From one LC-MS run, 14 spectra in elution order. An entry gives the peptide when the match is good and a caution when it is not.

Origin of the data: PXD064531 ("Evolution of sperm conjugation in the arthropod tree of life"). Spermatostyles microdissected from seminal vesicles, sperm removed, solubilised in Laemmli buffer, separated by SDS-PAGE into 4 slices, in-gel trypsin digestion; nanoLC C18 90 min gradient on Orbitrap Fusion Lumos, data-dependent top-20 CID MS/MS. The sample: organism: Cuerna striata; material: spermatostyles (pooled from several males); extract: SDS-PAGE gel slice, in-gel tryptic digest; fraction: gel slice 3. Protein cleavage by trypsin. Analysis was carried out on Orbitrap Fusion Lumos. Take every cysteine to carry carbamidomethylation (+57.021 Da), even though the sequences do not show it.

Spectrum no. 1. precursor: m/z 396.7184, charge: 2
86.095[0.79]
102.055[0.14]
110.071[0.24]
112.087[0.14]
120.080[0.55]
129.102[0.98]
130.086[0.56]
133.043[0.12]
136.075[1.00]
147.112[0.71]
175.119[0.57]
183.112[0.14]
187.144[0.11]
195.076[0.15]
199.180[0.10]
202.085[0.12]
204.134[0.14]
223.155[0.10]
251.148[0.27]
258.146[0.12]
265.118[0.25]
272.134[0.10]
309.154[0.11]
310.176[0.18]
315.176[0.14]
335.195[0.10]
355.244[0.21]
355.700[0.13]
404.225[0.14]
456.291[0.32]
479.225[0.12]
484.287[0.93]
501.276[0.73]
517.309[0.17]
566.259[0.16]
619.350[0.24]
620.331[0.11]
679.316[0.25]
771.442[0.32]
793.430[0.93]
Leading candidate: unidentified

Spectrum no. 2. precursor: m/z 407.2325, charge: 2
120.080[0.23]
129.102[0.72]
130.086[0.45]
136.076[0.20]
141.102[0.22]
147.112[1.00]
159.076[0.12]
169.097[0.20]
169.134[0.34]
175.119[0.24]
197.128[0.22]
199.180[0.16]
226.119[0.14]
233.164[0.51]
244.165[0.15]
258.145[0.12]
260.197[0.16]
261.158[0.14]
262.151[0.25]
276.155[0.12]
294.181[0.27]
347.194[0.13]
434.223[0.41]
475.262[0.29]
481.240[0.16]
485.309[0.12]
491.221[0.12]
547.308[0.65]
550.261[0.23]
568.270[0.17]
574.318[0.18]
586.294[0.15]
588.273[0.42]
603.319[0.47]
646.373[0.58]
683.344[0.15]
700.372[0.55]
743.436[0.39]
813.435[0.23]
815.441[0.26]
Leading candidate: LPQVNSR
ID confidence: strong
Error: -0.0 ppm
Order not fixed by the main ion series: V4-N5
Interpreted peaks:
700.372,y6
603.319,y5
475.262,y4
262.151,y2
175.119,y1
586.294,y5-NH3
683.344,y6-NH3

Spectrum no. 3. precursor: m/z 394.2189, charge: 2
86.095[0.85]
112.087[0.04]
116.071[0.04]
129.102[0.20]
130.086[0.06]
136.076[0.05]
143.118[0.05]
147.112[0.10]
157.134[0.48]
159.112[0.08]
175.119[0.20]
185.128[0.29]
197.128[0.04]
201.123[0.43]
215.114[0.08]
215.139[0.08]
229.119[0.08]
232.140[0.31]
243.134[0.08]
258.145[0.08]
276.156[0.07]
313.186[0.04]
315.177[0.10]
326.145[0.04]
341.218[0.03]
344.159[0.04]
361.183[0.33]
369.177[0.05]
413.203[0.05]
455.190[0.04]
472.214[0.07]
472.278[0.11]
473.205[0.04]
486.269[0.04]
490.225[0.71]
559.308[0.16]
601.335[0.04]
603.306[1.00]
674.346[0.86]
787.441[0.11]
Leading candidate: LAIEEGR
ID confidence: very strong
Error: -0.4 ppm
Order not fixed by the main ion series: none
Interpreted peaks:
603.306,y5
674.346,y6
86.095,Imm-L/I
490.225,y4
157.134,a2
361.183,y3
232.140,y2
185.128,b2
175.119,y1
215.139,int. IE-CO
243.134,int. IE
215.114,y2-NH3
472.214,y4-H2O
344.159,y3-NH3
112.087,Imm-R-NH3

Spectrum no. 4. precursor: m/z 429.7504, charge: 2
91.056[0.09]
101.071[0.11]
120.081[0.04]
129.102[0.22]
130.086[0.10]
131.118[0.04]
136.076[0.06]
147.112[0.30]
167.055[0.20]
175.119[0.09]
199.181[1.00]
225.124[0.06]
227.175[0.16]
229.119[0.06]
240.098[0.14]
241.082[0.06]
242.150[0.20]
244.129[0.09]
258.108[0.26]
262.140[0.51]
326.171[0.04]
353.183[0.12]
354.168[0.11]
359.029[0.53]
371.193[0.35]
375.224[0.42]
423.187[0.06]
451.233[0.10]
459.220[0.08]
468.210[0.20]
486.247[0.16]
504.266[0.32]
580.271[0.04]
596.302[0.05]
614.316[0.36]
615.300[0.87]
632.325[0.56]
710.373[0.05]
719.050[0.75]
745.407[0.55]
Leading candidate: LLQEIDK
ID confidence: strong
Error: +0.5 ppm
Order not fixed by the main ion series: none
Interpreted peaks:
199.181,a2
615.300,y5-NH3
632.325,y5
745.407,y6
262.140,y2
375.224,y3
614.316,y5-H2O
371.193,int. LQE
504.266,y4
147.112,y1
258.108,int. QE
129.102,y1-H2O
242.150,int. LQ
227.175,b2
240.098,int. QE-H2O
353.183,int. LQE-H2O
101.071,Imm-Q
130.086,y1-NH3
244.129,y2-H2O
229.119,int. ID

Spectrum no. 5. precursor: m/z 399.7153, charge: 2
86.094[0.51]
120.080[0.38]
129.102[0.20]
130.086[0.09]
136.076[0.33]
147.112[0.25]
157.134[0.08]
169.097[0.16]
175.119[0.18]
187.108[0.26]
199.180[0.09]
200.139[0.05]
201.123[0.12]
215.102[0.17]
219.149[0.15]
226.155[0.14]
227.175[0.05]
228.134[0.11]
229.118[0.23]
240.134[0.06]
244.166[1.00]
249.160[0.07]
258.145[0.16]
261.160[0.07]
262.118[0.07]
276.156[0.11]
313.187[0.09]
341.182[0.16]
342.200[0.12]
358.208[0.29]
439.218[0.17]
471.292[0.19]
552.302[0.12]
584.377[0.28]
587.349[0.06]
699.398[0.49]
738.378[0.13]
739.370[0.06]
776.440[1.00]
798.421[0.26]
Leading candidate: no confident match

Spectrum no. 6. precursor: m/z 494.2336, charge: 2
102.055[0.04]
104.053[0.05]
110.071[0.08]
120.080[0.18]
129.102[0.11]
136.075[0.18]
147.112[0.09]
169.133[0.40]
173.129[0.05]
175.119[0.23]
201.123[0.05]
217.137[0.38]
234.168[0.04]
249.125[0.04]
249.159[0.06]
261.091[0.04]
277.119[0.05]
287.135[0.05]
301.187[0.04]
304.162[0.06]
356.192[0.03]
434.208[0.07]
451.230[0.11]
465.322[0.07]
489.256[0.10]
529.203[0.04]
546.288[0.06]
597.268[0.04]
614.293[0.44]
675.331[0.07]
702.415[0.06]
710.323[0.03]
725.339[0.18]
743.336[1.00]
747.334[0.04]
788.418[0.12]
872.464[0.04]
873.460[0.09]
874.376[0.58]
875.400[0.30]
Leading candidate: IMEYFER
ID confidence: very strong
Error: -0.5 ppm
Order not fixed by the main ion series: none
Interpreted peaks:
743.336,y5
874.376,y6
614.293,y4
217.137,a2
175.119,y1
136.075,Imm-Y
120.080,Imm-F
451.230,y3
434.208,y3-NH3
304.162,y2
104.053,Imm-M
287.135,y2-NH3
277.119,int. FE
249.125,int. FE-CO
261.091,int. ME
597.268,y4-NH3
102.055,Imm-E

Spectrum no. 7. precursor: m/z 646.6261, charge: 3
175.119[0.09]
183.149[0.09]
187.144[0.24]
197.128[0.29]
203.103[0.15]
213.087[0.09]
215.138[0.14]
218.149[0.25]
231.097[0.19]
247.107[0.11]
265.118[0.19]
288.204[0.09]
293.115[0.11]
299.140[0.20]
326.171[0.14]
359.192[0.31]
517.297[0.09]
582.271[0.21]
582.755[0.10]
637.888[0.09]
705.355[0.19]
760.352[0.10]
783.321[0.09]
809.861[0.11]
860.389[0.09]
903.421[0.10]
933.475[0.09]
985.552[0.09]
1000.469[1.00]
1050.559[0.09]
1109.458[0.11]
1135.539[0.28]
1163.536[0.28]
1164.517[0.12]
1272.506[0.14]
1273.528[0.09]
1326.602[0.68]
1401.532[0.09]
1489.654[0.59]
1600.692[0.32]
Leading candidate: none found

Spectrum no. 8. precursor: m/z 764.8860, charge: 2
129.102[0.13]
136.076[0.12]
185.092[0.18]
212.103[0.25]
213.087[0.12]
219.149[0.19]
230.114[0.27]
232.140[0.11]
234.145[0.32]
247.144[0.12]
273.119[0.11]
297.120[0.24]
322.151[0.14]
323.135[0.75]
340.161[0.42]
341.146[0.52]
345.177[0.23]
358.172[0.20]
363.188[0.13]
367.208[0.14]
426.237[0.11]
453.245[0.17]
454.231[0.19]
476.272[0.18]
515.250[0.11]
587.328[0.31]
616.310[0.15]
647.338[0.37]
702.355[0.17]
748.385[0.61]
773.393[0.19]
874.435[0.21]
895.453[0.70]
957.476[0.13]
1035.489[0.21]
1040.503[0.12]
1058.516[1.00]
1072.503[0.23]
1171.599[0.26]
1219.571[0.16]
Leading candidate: QLYQTLTDYDIR
ID confidence: weak
Interpreted peaks:
895.453,y7
616.310,b5-H2O
136.076,Imm-Y
Likely co-fragmented peptide: VFFDM(ox)TADGQAVGR (2+, m/z 765.36): y2 232.140, b2 247.144, y6 587.328, y7 702.355, y8 773.393, y9 874.435

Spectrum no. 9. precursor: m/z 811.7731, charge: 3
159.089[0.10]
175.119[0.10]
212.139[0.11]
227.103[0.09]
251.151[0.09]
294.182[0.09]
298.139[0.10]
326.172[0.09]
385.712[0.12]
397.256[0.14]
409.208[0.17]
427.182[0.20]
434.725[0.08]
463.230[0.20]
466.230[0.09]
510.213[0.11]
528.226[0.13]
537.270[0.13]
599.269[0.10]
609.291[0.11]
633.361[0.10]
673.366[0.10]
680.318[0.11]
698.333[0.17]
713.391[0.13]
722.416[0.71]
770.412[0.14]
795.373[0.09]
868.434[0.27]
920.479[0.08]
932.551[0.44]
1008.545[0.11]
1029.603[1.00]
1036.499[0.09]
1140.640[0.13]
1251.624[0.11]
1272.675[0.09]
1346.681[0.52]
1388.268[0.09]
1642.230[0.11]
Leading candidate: no confident match

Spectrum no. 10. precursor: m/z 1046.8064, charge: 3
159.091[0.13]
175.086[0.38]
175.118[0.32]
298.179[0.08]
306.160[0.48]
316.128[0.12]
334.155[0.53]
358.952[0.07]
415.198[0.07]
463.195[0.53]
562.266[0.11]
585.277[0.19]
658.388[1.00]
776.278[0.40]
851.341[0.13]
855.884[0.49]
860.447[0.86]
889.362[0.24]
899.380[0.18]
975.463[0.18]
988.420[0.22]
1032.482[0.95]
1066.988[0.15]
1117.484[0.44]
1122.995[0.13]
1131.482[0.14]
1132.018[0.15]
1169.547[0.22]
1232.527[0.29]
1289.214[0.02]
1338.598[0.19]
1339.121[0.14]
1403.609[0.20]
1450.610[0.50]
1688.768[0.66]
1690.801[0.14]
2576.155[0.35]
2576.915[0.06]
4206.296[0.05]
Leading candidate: no reliable match

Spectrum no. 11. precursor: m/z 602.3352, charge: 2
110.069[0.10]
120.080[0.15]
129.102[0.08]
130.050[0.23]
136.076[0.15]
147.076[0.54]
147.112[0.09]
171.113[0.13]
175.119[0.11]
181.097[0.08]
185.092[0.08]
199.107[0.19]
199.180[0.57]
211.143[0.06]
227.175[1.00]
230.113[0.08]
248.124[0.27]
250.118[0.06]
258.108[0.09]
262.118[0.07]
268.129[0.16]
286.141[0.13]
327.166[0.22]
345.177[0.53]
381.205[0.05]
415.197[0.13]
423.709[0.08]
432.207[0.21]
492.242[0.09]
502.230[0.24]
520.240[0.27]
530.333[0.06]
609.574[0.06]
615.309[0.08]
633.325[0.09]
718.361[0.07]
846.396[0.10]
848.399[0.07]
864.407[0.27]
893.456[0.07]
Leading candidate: ILIPTSFSPTQ
ID confidence: strong
Error: +1.0 ppm
Order not fixed by the main ion series: P4-F7
Interpreted peaks:
227.175,b2
199.180,a2
147.076,y1
345.177,y3
248.124,y2
864.407,y8
520.240,int. PTSFS
130.050,y1-NH3
327.166,y3-H2O
432.207,y4
199.107,int. PT
268.129,int. PTS-H2O
120.080,Imm-F
171.113,int. PT-CO
286.141,int. PTS
846.396,y8-H2O
230.113,y2-H2O
181.097,int. PT-H2O
185.092,int. SP
211.143,int. IP

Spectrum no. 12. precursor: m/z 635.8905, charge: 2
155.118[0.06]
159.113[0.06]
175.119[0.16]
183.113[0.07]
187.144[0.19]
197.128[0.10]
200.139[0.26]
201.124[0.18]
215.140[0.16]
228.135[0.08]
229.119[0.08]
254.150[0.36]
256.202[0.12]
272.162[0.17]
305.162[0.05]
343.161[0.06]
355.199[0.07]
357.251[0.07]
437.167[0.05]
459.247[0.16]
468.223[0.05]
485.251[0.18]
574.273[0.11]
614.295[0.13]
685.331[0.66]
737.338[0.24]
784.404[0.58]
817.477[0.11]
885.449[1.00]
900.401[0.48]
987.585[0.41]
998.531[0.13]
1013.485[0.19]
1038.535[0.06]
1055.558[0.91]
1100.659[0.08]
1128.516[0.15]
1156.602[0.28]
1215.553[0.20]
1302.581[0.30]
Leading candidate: unassigned
Some peaks fit a peptide that may have been co-isolated: NIDIFSSDIYYDFHR (3+, m/z 635.63): y1 175.119, b2 228.135, b3 343.161, y3 459.247, y4 574.273, y5 737.338, y6 900.401, y7 1013.485, y8 1128.516, y10 1302.581

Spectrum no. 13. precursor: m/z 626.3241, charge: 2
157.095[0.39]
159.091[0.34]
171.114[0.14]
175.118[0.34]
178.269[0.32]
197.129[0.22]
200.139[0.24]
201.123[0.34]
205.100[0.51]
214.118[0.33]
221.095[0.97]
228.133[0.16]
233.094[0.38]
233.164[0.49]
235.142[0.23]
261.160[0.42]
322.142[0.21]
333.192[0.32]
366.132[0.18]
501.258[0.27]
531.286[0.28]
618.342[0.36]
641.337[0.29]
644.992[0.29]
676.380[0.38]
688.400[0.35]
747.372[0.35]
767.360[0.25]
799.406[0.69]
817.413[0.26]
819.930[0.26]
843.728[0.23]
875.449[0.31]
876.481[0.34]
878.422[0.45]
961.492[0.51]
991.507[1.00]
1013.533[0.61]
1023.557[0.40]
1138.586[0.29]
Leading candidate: GVGFGLGAGTLTMA
ID confidence: strong
Error: +0.6 ppm
Order not fixed by the main ion series: G1-V2, F4-L6, G7-T10, M13-A14
Interpreted peaks:
221.095,y2
799.406,b10-H2O
1013.533,b12-H2O
157.095,b2
214.118,b3
641.337,b8-H2O
531.286,b6
817.413,b10
322.142,y3
228.133,int. GLG

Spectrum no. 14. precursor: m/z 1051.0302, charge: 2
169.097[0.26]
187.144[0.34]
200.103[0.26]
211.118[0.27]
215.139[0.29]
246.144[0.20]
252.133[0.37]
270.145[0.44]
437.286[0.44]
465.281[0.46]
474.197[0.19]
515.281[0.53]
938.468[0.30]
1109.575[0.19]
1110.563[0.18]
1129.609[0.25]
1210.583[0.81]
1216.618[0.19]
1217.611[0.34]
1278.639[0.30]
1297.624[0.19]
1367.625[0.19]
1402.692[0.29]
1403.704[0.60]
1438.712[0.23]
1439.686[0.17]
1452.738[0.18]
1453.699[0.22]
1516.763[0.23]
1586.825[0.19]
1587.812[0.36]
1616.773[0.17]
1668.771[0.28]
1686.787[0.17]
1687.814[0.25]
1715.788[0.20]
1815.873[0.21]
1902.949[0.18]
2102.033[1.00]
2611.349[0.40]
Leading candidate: unknown